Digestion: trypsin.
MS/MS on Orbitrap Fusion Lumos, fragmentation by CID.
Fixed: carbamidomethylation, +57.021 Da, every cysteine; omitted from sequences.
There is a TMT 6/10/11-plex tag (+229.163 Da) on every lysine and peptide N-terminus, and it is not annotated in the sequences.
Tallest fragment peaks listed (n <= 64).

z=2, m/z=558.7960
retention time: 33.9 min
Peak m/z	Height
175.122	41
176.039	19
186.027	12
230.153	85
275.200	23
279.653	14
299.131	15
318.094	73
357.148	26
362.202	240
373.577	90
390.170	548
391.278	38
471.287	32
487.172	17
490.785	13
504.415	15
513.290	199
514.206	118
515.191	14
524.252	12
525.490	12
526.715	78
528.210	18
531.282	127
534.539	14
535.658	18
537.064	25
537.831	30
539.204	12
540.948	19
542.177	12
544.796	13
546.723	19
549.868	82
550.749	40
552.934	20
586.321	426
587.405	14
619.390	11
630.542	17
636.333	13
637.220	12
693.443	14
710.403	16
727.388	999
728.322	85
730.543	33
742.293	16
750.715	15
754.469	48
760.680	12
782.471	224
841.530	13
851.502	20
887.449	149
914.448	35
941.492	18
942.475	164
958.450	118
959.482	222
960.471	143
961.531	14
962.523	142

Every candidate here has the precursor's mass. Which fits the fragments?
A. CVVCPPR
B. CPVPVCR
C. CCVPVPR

B.

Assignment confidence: 95%
Assigned peaks:
y1+ 175.122
a1+ 362.202
y4+ 531.282
b3+ 586.321
y6+ 727.388
b5+ 782.471
b6+ 942.475